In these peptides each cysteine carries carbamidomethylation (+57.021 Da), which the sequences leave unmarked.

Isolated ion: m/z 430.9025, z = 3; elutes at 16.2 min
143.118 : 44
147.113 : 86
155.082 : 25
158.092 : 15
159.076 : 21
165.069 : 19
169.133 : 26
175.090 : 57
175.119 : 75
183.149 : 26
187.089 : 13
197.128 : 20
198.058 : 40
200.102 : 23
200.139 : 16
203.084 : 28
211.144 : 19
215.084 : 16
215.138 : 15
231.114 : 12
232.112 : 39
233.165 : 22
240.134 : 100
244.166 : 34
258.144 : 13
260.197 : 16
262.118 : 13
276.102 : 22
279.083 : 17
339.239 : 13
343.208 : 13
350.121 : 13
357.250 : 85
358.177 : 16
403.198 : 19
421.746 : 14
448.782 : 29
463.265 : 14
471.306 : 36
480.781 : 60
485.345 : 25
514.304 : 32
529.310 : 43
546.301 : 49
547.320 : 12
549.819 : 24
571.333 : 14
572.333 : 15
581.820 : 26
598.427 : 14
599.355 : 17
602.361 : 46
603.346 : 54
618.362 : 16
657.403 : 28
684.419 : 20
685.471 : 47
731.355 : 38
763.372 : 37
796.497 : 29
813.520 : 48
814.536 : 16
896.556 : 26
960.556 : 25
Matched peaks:
147.113 y(1)+
200.102 b(3)+
260.197 y(2)+
339.239 y(3)-H2O+
350.121 int(AMM[Oxidation])
357.250 y(3)+
448.782 y(8)-CH4SO++
480.781 y(8)++
485.345 y(4)+
514.304 y(9)-CH4SO++
546.301 y(9)++
549.819 y(10)-CH4SO++
581.820 y(10)++
598.427 y(5)+
796.497 y(7)-NH3+
813.520 y(7)+
896.556 y(8)-CH4SO+
960.556 y(8)+
Proposed sequence: GAAMM[Oxidation]QSLKPIK
Certainty: 98%
Calculated monoisotopic mass: 1289.6836 Da | Precursor error: +1.6 ppm | Intensity explained: 33% | Bond coverage: 9 of 11 | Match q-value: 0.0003 | Order not fixed by the main ion series: G1-A2, Q6-S7

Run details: Biological source: Arabidopsis thaliana. Digestion: trypsin. Fragmentation by HCD; spectra measured on Q Exactive HF.